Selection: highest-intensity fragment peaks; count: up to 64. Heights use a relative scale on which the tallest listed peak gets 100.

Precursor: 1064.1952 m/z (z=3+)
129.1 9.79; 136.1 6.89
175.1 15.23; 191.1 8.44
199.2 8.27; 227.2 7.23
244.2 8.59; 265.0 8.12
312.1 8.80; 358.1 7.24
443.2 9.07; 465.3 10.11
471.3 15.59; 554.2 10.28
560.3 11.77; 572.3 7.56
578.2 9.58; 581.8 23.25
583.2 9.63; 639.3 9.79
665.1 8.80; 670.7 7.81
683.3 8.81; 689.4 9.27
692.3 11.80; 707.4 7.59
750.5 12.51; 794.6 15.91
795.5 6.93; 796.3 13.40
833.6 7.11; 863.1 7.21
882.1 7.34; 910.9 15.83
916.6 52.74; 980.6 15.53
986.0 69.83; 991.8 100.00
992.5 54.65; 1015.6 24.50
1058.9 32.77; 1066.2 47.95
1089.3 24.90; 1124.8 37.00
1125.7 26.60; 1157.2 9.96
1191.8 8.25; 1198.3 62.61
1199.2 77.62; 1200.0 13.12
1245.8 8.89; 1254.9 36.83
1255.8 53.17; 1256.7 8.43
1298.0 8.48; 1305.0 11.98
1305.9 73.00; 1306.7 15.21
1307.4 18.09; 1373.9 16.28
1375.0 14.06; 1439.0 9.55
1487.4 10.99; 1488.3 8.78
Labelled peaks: 175.1 [y1 +R], 689.4 [y12(2+)], 794.6 [y14(2+) +PI], 1089.3 [y20(2+)], 1124.8 [y21(2+) +A], 1198.3 [y22(2+) +F], 1254.9 [y23(2+) +I], 1305.0 [y24(2+) +T], 1373.9 [y25(2+) +H], 916.6 [y25(3+)], 991.8 [y27(3+) +PE], 683.3 [b6], 796.3 [b7 +I], 1015.6 [b19(2+)], 572.3 [y10-H2O(2+)], 1245.8 [y23-H2O(2+)], 1199.2 [b23-H2O(2+)], 191.1 [a2], 554.2 [a5]
Candidate: FAPEHTIFASNTSSLPITDIANSTTRQDR (highly likely)
Modified residues: none; Theoretical neutral mass: 3189.5691 Da; Precursor mass error: -1.7 ppm; Matched intensity: 42%; Bond coverage: 11 of 28; Source protein: Hydroxyacyl-coenzyme A dehydrogenase, mitochondrial (hadh.L, Q7T0N8); Residues: 136-164; Protein's organism: Xenopus laevis

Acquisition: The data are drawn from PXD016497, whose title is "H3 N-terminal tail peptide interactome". Sample organism: Xenopus laevis. Sample conditions: material: egg extract; extract: biotinylated H3.3 N-terminal tail peptide pull-down, streptavidin beads. The protein sample was treated with trypsin for digestion. Instrument and fragmentation method: Orbitrap Fusion, HCD. Expect fragment mass errors of up to 0.5 m/z.